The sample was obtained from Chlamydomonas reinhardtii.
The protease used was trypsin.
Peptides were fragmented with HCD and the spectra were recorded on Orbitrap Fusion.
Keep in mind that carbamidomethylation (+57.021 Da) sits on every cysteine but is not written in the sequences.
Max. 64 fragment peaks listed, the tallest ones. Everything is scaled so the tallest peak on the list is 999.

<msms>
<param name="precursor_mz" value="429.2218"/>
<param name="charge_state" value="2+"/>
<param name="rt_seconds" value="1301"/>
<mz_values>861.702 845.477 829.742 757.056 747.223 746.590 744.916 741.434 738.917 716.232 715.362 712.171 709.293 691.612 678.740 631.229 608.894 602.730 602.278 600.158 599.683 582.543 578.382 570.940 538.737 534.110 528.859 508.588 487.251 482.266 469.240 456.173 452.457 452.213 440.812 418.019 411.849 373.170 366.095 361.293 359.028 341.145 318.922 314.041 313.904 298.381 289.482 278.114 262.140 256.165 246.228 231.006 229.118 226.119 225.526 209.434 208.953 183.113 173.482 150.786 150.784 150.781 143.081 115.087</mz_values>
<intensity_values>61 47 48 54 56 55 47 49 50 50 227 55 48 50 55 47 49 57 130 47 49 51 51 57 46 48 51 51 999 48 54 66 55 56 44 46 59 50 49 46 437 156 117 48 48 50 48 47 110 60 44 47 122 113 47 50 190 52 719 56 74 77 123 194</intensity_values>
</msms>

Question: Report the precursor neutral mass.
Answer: 856.429 Da, which is the difference m/z − 1.00728 multiplied by 2.

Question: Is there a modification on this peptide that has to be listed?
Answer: The answer is no.

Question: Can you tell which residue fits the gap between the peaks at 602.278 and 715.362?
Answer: The match is leucine or isoleucine (L/I): gap 113.084, residue mass 113.084.

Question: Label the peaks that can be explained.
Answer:
  487.251 y4
  715.362 y6
  115.087 a2
  341.145 int. DPQ
  602.278 y5
  143.081 b2
  262.140 y2
  456.173 int. DPQD
  256.165 b3
  469.240 y4-H2O
  373.170 y3-NH3

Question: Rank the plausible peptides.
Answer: {"AALDPQDK": "98%"}

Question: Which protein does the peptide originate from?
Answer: Uncharacterized protein (CHLRE_02g117550v5, A8JGU6), residues 162 to 169.